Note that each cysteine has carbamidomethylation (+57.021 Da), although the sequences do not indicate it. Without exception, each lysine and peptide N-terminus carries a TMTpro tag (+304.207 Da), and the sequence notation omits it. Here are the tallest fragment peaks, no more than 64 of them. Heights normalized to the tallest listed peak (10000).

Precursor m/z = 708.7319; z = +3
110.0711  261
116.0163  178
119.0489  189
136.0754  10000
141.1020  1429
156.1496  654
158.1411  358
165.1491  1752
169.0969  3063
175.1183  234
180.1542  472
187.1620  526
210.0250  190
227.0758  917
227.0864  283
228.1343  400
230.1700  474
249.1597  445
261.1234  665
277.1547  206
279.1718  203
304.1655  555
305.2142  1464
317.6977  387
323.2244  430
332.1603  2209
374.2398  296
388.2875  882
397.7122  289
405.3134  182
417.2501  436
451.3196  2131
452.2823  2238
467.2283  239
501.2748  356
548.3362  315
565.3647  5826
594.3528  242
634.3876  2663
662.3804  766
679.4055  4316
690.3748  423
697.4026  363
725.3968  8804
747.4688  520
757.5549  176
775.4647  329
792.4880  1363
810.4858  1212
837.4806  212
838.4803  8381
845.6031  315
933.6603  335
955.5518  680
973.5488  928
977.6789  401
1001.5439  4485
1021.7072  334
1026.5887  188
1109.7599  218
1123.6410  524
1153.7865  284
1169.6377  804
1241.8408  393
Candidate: FICIYPAYLNNK 99%
Error: +0.2 ppm
Share of listed intensity explained: 79%
Bond coverage: 10 of 11
Neutral mass: 2123.174 Da
Order not fixed by the main ion series: none
Labelled peaks:
110.0711  261 ?
116.0163  178 ?
119.0489  189 ?
136.0754  10000 imm Y
141.1020  1429 internal-PA-28
156.1496  654 ?
158.1411  358 ?
165.1491  1752 ?
169.0969  3063 internal-PA
175.1183  234 ?
180.1542  472 ?
187.1620  526 ?
210.0250  190 ?
227.0758  917 ?
227.0864  283 ?
228.1343  400 internal-LN
230.1700  474 ?
249.1597  445 internal-IY-28
261.1234  665 internal-YP
277.1547  206 internal-IY
279.1718  203 ?
304.1655  555 ?
305.2142  1464 intact tag
317.6977  387 ?
323.2244  430 ?
332.1603  2209 internal-YPA
374.2398  296 ?
388.2875  882 ?
397.7122  289 ?
405.3134  182 ?
417.2501  436 ?
451.3196  2131 y1
452.2823  2238 b1
467.2283  239 ?
501.2748  356 ?
548.3362  315 y2-17
565.3647  5826 b2
594.3528  242 ?
634.3876  2663 ?
662.3804  766 y3-17
679.4055  4316 y3
690.3748  423 ?
697.4026  363 a3
725.3968  8804 b3
747.4688  520 ?
757.5549  176 ?
775.4647  329 y4-17
792.4880  1363 y4
810.4858  1212 a4
837.4806  212 ?
838.4803  8381 b4
845.6031  315 ?
933.6603  335 ?
955.5518  680 y5
973.5488  928 a5
977.6789  401 ?
1001.5439  4485 b5
1021.7072  334 ?
1026.5887  188 y6
1109.7599  218 ?
1123.6410  524 y7
1153.7865  284 ?
1169.6377  804 b7
1241.8408  393 ?

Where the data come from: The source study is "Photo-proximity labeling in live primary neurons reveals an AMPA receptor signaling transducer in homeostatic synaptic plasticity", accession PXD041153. This sample is of Rattus norvegicus origin. The sample: material: primary neurons. Protease: trypsin. The spectra were recorded on Orbitrap Exploris 480. Note that fragments of known charge are reported as if singly charged.